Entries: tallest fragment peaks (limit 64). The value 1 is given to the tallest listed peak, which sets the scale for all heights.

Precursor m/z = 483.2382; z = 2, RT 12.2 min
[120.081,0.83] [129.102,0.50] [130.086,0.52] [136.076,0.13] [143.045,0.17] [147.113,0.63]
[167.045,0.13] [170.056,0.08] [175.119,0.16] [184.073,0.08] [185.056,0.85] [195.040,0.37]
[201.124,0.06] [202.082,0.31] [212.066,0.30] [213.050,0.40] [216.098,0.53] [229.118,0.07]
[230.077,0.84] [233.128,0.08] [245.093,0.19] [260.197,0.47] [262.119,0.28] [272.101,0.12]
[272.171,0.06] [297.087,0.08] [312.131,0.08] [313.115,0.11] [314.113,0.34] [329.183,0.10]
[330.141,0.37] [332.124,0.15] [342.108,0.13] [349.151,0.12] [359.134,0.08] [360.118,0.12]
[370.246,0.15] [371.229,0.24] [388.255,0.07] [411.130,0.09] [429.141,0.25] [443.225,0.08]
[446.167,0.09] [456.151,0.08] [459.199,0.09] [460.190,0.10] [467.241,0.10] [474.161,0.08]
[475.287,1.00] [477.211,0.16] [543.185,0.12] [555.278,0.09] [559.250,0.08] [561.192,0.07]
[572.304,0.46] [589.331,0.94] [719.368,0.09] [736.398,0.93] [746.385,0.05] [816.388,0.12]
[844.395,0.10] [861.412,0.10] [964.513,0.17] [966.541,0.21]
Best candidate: DNFNSQIK
Chance of being right: 99%
PTMs: none; Chemical formula: C41H64N12O15; Error: +0.5 ppm; Explained intensity: 67%; Bond coverage: 6 of 7; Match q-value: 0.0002; Organism: Apis mellifera; Measured neutral mass: 964.462 Da; Stretches of unproven order: D1-N2
Ions assigned:
- immonium F, 120.081
- y1-H2O, 129.102
- y1-NH3, 130.086
- y1, 147.113
- a2, 202.082
- b2-H2O, 212.066
- b2-NH3, 213.050
- int(SQ), 216.098
- b2, 230.077
- y2, 260.197
- int(NF), 262.119
- int(NSQ-H2O), 312.131
- int(SQI), 329.183
- int(NSQ), 330.141
- a3, 349.151
- b3-H2O, 359.134
- b3-NH3, 360.118
- y3-H2O, 370.246
- y3-NH3, 371.229
- y3, 388.255
- int(NSQI), 443.225
- b4-NH3, 474.161
- y4, 475.287
- int(FNSQ), 477.211
- b5-NH3, 561.192
- y5-NH3, 572.304
- y5, 589.331
- y6-NH3, 719.368
- y6, 736.398

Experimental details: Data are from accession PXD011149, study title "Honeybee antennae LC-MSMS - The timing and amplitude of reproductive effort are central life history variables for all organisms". Biological source: Apis mellifera. Digestion was done with trypsin. Analysis was carried out on Q Exactive.